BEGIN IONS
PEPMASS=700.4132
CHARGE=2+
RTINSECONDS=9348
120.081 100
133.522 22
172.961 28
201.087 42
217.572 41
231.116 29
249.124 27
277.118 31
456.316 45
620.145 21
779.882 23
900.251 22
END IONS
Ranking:
1. AEFELLIQPLVK (low)
Observed mass: 1398.812 Da
Peak assignments:
immonium F	120.081
b(2)	201.087
int EF-CO	249.124
int EF	277.118
y(4)	456.316

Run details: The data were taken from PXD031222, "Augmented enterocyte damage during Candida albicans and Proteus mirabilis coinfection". Species in the dataset: Candida albicans and Proteus mirabilis HI4320. The sample: strain: HI4320; medium: KBM cell culture medium; treatment: none (unconditioned medium); time: 5 h. Digestion protease: trypsin. Spectrometer: Q Exactive HF.